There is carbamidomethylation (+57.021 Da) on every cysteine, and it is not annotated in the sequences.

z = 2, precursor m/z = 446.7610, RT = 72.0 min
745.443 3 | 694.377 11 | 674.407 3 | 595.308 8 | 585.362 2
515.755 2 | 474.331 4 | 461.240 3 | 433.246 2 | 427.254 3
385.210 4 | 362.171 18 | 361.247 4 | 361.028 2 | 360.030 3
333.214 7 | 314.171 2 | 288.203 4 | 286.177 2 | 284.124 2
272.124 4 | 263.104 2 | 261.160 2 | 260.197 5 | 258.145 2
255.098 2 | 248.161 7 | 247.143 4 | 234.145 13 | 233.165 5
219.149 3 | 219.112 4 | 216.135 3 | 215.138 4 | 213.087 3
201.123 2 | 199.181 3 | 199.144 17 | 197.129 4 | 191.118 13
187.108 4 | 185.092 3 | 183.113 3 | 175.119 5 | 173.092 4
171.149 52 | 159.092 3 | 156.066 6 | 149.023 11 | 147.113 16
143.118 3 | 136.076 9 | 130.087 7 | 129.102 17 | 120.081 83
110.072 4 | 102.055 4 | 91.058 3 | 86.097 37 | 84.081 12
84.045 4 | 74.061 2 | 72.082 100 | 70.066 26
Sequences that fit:
1. VVVFDVSK, probability 98%
Mass error: +1.0 ppm
Explained intensity: 62%
Bond coverage: 5 of 7
From protein: Leucine-rich repeat-containing N-terminal plant-type domain-containing protein (LOC100796207, I1ND63)
Location: 306-313
Measured neutral mass: 891.507 Da
Residues whose order the peaks leave open: F4-D5
Ions assigned: 72.082 [immonium V] | 84.081 [immonium K-NH3] | 120.081 [immonium F] | 129.102 [y1-H2O] | 130.087 [y1-NH3] | 147.113 [y1] | 171.149 [a2] | 187.108 [int(VS)] | 199.144 [b2] | 216.135 [y2-H2O] | 219.149 [int(VF-CO)] | 234.145 [y2] | 247.143 [int(VF)] | 263.104 [int(FD)] | 333.214 [y3] | 362.171 [int(VFD)] | 461.240 [int(VVFD)] | 595.308 [y5] | 694.377 [y6]

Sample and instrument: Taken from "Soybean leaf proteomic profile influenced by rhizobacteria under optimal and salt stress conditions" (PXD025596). Sample organism: Glycine max. Leaf protein extracted with a plant total protein kit after methanol/acetone washes, tryptic digestion, shotgun LC-MS/MS on Orbitrap, Mascot search against soybean RefSeq. Sample conditions: material: leaf; setting: growth chamber, vermiculite; time: 28 days after planting. Digestion: trypsin. Mass spectrometer used: Q Exactive HF.